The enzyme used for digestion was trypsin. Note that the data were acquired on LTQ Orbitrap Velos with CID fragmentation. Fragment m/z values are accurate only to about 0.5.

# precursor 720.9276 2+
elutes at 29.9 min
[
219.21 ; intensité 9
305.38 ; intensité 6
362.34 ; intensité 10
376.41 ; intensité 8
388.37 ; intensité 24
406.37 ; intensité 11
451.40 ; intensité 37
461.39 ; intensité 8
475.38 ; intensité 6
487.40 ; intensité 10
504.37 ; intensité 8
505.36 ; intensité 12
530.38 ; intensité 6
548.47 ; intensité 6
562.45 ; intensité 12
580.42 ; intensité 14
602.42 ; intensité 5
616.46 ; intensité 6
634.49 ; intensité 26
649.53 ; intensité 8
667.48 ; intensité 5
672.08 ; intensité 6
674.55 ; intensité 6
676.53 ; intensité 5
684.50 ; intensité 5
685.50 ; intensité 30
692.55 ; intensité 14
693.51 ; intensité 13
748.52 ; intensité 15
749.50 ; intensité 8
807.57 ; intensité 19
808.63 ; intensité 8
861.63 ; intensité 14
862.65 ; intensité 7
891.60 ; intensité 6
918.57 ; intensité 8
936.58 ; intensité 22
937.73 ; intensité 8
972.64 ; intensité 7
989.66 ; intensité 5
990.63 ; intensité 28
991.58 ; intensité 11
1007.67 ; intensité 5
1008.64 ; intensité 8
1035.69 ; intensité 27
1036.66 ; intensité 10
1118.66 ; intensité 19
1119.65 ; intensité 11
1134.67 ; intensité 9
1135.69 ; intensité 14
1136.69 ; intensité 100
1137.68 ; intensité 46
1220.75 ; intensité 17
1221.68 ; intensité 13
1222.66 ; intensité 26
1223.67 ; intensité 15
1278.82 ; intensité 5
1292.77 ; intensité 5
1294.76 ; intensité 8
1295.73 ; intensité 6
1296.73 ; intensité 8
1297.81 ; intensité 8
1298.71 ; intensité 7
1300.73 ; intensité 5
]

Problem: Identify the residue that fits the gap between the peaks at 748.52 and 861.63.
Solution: The separation is 113.11, consistent with leucine or isoleucine (L/I) at residue mass 113.08.

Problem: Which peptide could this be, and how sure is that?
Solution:
1. [iTRAQ8plex]-TVENLEK[iTRAQ8plex] [99%]

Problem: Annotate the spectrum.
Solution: 451.40 y1; 580.42 y2; 693.51 y3; 807.57 y4; 936.58 y5; 1035.69 y6; 406.37 b1; 505.36 b2; 634.49 b3; 748.52 b4; 861.63 b5; 990.63 b6; 562.45 y2-H2O; 676.53 y3-NH3; 918.57 y5-H2O; 487.40 b2-H2O; 616.46 b3-H2O; 972.64 b6-H2O; 749.50 b4 M+1; 808.63 y4 M+1; 862.65 b5 M+1; 937.73 y5 M+1; 991.58 b6 M+1; 1036.66 y6 M+1

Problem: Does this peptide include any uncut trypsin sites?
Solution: No missed cleavages.